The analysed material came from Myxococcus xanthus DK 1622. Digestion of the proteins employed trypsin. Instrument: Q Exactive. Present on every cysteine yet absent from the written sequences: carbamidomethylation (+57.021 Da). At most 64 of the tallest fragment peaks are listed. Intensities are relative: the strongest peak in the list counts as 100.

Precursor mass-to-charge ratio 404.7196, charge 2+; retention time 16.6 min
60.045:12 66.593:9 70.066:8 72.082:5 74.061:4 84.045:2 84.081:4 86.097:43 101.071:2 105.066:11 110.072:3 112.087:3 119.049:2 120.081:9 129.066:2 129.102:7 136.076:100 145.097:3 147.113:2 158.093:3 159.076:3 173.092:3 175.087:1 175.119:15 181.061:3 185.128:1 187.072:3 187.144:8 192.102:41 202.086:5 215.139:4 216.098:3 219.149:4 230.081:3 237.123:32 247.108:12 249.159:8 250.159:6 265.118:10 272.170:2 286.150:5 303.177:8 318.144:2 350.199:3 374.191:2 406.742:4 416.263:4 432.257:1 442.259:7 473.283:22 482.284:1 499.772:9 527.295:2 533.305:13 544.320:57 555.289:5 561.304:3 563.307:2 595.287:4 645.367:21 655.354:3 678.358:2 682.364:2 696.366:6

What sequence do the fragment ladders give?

With m/z 404.7196 and charge 2+, the precursor has a neutral mass of 807.425 Da.

y series (read from the C-terminus; start 19.018, water plus a proton):
y1 175.119: +156.101 = R
y? 303.177: +128.058 = a gap (could be Q, or A + G, in either order)
y? 416.263: +113.086 = L/I
y? 473.283: +57.020 = G
y? 544.320: +71.037 = A
y? 645.367: +101.047 = T
From the last y ion to the whole peptide (MH+): 163.06 = Y

Combined: YTAGL[gap 128.058]R. These steps give only the mass of each gap. Each L may be isoleucine.

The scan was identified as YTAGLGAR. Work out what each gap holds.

128.058 Da is GA, whose residues add up to 128.059.
The whole peptide comes to 807.424 Da, against 807.425 measured.

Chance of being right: 0.99
Fragment assignments: 74.06 immonium T | 86.10 immonium L/I | 101.07 int. AG-CO | 112.09 immonium R-NH3 | 129.07 int. AG | 136.08 immonium Y | 145.10 int. TA-CO | 158.09 y1-NH3 | 173.09 int. TA | 175.12 y1 | 237.12 a2 | 247.11 b2-H2O | 265.12 b2 | 286.15 y3-NH3 | 303.18 y3 | 318.14 b3-H2O | 416.26 y4 | 473.28 y5 | 527.30 y6-NH3 | 544.32 y6 | 645.37 y7